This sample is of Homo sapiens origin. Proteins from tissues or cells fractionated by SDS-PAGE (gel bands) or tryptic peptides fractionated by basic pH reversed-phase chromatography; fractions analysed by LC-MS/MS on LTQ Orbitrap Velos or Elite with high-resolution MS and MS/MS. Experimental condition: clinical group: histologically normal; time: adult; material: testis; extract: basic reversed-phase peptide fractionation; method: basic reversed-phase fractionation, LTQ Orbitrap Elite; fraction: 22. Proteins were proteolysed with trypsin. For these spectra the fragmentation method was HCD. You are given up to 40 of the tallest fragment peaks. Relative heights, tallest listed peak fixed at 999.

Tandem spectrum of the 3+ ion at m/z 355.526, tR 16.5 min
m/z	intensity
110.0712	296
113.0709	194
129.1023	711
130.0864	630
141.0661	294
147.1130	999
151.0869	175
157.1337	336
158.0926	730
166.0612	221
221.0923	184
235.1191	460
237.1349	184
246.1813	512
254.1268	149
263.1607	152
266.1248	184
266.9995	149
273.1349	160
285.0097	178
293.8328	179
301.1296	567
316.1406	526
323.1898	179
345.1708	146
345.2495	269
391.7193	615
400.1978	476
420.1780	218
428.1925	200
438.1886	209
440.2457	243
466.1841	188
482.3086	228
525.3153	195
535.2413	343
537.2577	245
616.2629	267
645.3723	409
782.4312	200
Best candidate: NAPHYHVVK
Est. probability: 99%
Modifications: none
Calculated monoisotopic mass: 1063.5563 Da
Bonds covered: 7 of 8
Protein match: Armadillo repeat-containing protein 12 (ARMC12, Q5T9G4)
Residues: 263-271
Protein's organism: Homo sapiens
Residues whose order the peaks leave open: N1-A2
Fragment matches:
110.0712,imm(H)
129.1023,y1-H2O
130.0864,y1-NH3
147.1130,y1
158.0926,a2
235.1191,internal PH
237.1349,internal HV
246.1813,y2
273.1349,internal HY-CO
293.8328,y7³⁺
301.1296,internal HY
323.1898,y5²⁺
345.2495,y3
391.7193,y6²⁺
400.1978,internal YHV
438.1886,internal HYH
440.2457,y7²⁺
482.3086,y4
535.2413,internal PHYH
537.2577,internal HYHV
645.3723,y5
782.4312,y6